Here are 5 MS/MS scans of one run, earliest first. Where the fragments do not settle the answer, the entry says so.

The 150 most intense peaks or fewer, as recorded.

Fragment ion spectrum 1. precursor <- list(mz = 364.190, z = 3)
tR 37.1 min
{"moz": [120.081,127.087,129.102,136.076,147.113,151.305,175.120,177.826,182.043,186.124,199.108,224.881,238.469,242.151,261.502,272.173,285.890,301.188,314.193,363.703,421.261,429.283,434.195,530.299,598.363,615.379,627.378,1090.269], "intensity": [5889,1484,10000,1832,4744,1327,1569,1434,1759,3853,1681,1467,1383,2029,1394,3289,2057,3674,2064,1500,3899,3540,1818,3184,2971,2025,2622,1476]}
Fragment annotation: no ion series assigned
Assignment: no reliable match

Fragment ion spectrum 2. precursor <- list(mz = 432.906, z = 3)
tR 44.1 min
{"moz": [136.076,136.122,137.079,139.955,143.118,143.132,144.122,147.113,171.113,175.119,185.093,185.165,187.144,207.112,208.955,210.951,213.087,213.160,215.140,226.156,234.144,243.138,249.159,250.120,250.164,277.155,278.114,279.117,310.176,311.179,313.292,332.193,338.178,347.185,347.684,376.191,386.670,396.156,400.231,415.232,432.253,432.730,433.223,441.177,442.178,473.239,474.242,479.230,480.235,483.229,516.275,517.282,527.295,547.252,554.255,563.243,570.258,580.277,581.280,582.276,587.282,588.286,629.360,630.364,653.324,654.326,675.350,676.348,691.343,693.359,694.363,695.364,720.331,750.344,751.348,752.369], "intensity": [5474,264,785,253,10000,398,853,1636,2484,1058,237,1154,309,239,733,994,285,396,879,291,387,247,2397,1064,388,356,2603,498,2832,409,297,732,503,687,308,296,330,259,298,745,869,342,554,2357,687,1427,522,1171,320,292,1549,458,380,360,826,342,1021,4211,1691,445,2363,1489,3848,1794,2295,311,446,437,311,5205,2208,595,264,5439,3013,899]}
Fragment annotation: no ion series assigned
Assignment: unassigned

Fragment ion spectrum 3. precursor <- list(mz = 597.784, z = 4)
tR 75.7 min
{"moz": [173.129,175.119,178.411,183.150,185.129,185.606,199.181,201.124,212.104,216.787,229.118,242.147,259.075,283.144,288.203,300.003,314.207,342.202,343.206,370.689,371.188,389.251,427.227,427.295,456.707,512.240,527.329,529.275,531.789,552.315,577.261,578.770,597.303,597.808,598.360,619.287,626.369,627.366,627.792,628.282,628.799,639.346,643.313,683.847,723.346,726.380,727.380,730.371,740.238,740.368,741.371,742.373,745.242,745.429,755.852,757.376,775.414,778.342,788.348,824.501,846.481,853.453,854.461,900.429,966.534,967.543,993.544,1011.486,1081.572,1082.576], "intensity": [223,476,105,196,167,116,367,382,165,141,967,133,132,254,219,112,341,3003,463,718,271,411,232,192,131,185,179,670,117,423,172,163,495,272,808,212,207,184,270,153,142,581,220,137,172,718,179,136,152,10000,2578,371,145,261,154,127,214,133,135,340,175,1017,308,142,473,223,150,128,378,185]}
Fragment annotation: {"175.119": "y1 +R", "288.203": "y2 +I", "389.251": "y3 +T", "552.315": "y4 +Y", "639.346": "y5 +S", "726.380": "y6 +S", "627.792": "b10²⁺", "283.144": "a2", "727.380": "y6 isotope"}
Assignment: YFKDGYHIETYSSASSYTIR
Certainty: 0.90
Not ruled out: -
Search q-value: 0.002
Probably co-isolated: IDIIPNPQER (2+, m/z 597.83): b2 229.118, b3 342.202, y4 529.275, y5 643.313, y6 740.368, y7 853.453, y8 966.534

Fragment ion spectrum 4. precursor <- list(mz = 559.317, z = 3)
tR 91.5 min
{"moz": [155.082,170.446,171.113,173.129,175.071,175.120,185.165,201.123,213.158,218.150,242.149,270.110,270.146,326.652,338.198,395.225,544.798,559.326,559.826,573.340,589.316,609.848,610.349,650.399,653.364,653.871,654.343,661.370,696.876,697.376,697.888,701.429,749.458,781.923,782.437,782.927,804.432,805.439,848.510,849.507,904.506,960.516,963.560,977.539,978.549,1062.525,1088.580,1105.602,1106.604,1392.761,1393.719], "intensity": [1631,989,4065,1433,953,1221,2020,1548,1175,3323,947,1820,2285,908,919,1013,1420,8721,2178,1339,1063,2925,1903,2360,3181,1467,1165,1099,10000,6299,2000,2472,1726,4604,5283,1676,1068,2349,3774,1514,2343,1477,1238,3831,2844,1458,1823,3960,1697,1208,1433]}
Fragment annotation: {"218.150": "y2 +AK", "573.340": "y5 +QNI", "701.429": "y6 +K", "848.510": "y7 +F", "977.539": "y8 +E", "1105.602": "y9 +Q", "609.848": "y10²⁺ +L", "653.364": "y11²⁺ +S", "1392.761": "y12 +S", "696.876": "y12²⁺", "781.923": "y14²⁺ +GI", "171.113": "b2 +LG", "201.123": "y2-NH3", "960.516": "y8-NH3", "1088.580": "y9-NH3", "544.798": "y9-NH3²⁺", "175.071": "int. SS", "242.149": "int. LQ", "610.349": "y10²⁺ isotope", "653.871": "y11²⁺ isotope", "697.376": "y12²⁺ isotope", "849.507": "y7 isotope", "978.549": "y8 isotope", "1106.604": "y9 isotope"}
Assignment: LGISSLQEFKQNIAK
Certainty: 0.99
Not ruled out: -
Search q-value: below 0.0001

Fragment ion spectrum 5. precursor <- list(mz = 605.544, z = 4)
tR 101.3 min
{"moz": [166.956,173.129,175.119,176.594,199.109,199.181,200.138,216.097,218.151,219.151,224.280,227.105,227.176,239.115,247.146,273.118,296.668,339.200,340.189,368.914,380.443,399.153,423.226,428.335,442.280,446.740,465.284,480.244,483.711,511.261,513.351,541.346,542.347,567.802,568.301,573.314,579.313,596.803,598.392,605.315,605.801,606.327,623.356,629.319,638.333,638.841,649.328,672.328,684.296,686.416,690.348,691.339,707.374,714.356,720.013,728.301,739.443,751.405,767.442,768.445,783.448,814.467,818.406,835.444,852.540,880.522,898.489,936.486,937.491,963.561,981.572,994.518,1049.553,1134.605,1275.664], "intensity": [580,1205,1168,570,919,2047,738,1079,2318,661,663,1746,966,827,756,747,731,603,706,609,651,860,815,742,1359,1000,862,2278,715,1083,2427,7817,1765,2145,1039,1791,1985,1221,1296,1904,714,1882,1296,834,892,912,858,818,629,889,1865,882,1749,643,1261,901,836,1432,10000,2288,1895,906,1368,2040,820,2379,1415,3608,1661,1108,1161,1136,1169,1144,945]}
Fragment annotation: no ion series assigned
Assignment: no reliable match

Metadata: The specimen is from Mus musculus. Digest: trypsin. Spectra from Orbitrap Exploris 480, fragmentation method HCD.